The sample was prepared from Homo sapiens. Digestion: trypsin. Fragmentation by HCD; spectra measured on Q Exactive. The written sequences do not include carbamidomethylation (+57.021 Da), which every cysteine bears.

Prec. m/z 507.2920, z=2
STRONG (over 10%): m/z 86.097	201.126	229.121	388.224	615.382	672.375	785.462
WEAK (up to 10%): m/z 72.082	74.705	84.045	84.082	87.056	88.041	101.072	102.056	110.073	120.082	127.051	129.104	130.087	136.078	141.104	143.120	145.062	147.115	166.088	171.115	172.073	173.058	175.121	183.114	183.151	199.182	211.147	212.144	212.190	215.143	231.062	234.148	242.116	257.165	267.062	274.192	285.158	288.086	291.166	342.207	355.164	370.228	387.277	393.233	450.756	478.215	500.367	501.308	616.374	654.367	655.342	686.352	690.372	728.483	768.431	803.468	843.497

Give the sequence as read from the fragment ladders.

For precursor m/z 507.2920 and charge 2+: neutral mass 1012.569 Da.

Starting from water plus a proton (19.018), the y series reads from the C-terminus:
y1 147.115: +128.097 = K
y2 234.148: +87.033 = S
y3 291.166: +57.018 = G
y4 388.224: +97.058 = P
y5 501.308: +113.084 = L/I
y7 672.375: +171.067 = possibly G + N
y8 785.462: +113.087 = L/I
What remains between the final y ion and the whole peptide (MH+)? 228.11 = possibly D + L/I, or E + V

b ions in order from the N-terminus, measured from a proton (1.007):
b2 229.121: +228.114 = possibly D + L/I, or E + V
b3 342.207: +113.086 = L/I

Putting the steps together: [gap 228.114]L[gap 171.067]LPGSK. This is not a full sequence. L = Leu or Ile.

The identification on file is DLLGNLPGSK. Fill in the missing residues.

Gap 228.114 -> DL (228.111)
Gap 171.067 -> GN (171.064)
The peptide's calculated mass is 1012.555 Da.

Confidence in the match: confident, 99%
Assignments:
- 84.082: Imm-K-NH3
- 86.097: Imm-L/I
- 87.056: Imm-N
- 88.041: a1
- 127.051: GS-H2O internal
- 129.104: y1-H2O
- 130.087: y1-NH3
- 143.120: LG-CO internal
- 145.062: GS internal
- 147.115: y1
- 171.115: LG internal
- 172.073: GN internal
- 183.151: LP-CO internal
- 201.126: a2
- 211.147: LP internal
- 229.121: b2
- 234.148: y2
- 242.116: PGS internal
- 285.158: LGN internal
- 291.166: y3
- 342.207: b3
- 388.224: y4
- 393.233: y8 2+
- 501.308: y5
- 654.367: y7-H2O
- 655.342: y7-NH3
- 672.375: y7
- 768.431: y8-NH3
- 785.462: y8